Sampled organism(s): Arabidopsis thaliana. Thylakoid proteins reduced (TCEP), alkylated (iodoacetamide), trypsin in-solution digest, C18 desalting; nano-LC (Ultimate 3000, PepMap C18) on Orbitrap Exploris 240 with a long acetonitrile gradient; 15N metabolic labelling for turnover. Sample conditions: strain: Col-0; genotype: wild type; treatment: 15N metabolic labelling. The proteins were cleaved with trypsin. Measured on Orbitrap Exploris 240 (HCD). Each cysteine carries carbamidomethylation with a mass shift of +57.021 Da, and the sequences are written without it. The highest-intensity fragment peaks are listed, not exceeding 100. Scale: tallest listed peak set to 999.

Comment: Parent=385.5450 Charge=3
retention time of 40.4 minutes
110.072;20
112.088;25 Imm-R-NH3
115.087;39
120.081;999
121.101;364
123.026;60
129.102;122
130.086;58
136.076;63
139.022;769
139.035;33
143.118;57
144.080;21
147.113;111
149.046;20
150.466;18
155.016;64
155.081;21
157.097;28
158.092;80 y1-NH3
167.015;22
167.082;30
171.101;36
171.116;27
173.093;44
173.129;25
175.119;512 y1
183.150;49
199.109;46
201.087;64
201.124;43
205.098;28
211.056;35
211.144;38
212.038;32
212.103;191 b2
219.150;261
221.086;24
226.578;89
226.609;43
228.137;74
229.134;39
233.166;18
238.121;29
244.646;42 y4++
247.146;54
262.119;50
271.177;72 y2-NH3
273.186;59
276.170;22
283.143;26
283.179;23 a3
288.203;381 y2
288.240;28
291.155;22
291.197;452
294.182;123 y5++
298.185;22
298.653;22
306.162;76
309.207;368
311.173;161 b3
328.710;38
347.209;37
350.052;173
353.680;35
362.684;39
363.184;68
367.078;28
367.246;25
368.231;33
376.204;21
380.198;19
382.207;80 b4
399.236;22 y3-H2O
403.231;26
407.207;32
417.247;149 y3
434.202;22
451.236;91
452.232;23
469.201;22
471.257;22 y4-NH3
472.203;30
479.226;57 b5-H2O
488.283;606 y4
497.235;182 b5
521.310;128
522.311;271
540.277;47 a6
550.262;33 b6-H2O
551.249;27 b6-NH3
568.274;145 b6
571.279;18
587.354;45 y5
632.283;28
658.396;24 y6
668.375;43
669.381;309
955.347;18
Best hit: PNVADAVAELR
Conf.: high, 99%
Mass error: +3.5 ppm; Matched intensity: 31%; Residues the ladder does not order: P1-N2